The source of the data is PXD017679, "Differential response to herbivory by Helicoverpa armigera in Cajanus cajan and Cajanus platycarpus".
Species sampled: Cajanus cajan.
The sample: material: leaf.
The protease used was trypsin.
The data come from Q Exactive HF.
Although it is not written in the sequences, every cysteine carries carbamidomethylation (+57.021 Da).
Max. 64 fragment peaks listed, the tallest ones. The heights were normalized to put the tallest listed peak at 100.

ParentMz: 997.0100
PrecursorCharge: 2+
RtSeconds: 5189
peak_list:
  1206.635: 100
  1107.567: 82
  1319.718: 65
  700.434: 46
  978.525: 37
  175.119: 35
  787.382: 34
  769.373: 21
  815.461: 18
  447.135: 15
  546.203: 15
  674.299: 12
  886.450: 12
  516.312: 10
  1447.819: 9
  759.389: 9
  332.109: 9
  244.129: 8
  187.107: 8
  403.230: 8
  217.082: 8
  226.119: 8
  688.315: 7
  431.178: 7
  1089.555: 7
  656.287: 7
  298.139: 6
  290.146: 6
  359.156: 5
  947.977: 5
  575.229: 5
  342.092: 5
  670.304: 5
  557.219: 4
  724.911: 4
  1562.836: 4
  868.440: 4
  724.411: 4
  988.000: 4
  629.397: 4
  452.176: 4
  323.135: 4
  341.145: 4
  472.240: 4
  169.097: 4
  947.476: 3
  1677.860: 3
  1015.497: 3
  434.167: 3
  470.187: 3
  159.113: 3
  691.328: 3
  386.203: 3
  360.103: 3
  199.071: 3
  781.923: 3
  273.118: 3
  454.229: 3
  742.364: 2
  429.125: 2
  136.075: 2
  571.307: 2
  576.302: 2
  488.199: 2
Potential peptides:
1) VSEDDKLVEYDALLLDR, almost certain, 99%
Precursor mass error: +0.1 ppm
Cleavages seen: 16 of 16
From protein: phosphoenolpyruvate carboxylase (KK1_014855, A0A151SX88)
Precursor neutral mass: 1992.005 Da
Residues whose order the peaks leave open: none
Explained peaks: Imm-Y 136.075; a2 159.113; b2-H2O 169.097; y1 175.119; b2 187.107; int(SE-H2O) 199.071; int(SE) 217.082; int(DK) 244.129; y2-NH3 273.118; y2 290.146; b3-H2O 298.139; int(SED) 332.109; int(EDD-H2O) 342.092; int(DDK) 359.156; int(EDD) 360.103; y3-NH3 386.203; y3 403.230; b4 431.178; int(SEDD) 447.135; int(DDKL) 472.240; int(EDDK) 488.199; y4 516.312; b5 546.203; y5 629.397; b6-H2O 656.287; b6 674.299; y6 700.434; y12++ 724.411; y12++ M+1 724.911; a7 759.389; b7-H2O 769.373; y13++ 781.923; b7 787.382; y7 815.461; b8-H2O 868.440; b8 886.450; y16++ 947.476; y16++ M+1 947.977; y8 978.525; p-H2O++ 988.000; b9 1015.497; y9-H2O 1089.555; y9 1107.567; y10 1206.635; y11 1319.718; y12 1447.819; y13 1562.836; y14 1677.860